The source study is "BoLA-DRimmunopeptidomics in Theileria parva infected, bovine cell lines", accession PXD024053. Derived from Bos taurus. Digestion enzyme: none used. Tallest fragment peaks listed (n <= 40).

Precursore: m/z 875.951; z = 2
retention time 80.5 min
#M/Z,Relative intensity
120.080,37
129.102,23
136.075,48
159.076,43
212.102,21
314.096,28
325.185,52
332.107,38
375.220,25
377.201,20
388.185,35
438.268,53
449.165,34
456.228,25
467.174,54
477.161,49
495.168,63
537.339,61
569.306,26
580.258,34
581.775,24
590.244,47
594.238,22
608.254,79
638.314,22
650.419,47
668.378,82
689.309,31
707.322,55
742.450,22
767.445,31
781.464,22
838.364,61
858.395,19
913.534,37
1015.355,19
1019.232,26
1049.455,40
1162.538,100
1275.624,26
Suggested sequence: ESDYIVMPNILVLSAS
Match confidence: 0.99
Runners-up: n/a
Mods: none; Elemental formula: C78H127N17O26S; Theoretical neutral mass: 1749.8859 Da; Bonds covered: 9 of 15; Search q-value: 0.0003; Source protein: Scavenger receptor class B member 1 (SCARB1, O18824); Location: 130-145; Organism: Bos taurus; Neutral mass: 1749.887 Da
Ion assignments:
mz,ion
377.201,y4
913.534,y9
332.107,b3
495.168,b4
608.254,b5
707.322,b6
838.364,b7
1049.455,b9
1162.538,b10
1275.624,b11
159.076,y2-H2O
314.096,b3-H2O
477.161,b4-H2O
590.244,b5-H2O
689.309,b6-H2O
467.174,a4
580.258,a5
212.102,int(PN)
325.185,int(PNI)
438.268,int(PNIL)
456.228,int(MPNI)
537.339,int(PNILV)
650.419,int(PNILVL)
136.075,imm Y